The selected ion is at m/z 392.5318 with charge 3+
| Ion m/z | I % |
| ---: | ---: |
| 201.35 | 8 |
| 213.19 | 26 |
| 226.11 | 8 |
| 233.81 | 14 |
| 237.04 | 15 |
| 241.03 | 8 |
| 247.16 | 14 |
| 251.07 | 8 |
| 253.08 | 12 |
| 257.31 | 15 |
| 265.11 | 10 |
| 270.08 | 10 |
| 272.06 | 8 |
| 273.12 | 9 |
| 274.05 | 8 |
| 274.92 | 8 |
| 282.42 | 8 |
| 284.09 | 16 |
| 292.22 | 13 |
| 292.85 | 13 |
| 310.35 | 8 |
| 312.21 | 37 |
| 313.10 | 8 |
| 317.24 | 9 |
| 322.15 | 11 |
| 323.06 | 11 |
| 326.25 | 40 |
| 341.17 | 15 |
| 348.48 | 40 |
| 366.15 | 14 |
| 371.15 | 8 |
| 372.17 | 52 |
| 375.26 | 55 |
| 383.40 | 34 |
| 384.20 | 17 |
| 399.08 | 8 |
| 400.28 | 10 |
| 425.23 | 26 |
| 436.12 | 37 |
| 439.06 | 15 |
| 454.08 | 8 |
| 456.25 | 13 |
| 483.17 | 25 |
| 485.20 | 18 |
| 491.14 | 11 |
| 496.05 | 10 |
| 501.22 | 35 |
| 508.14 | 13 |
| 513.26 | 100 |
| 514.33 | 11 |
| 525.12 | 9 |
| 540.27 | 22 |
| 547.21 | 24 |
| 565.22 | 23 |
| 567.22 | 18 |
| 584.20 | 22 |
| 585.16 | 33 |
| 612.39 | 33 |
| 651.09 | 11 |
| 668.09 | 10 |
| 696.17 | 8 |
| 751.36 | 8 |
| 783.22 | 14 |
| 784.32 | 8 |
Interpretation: KYTDQDLHR (prob. 0.99)
PTMs: none; Elemental formula: C50H78N16O17; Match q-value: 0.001; From protein: Polyketide synthase PksJ (pksJ, P40806); Location: 3822-3830; Species: Bacillus subtilis; Measured neutral mass: 1174.574 Da; Residues whose order the peaks leave open: K1-Y2
Annotated peaks: 375.26 b3-18 | 312.21 y2 | 501.22 b8^2+ | 425.23 y3 | 540.27 y4 | 783.22 y6 | 292.22 b2 | 508.14 b4 | 751.36 b6 | 784.32 y6 iso1

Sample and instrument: The specimen is from Bacillus subtilis subsp. subtilis NCIB 3610 = ATCC 6051 = DSM 10. Digestion enzyme: trypsin. Fragmentation by HCD. Fragments were measured at unit resolution, so match them within 0.5 m/z.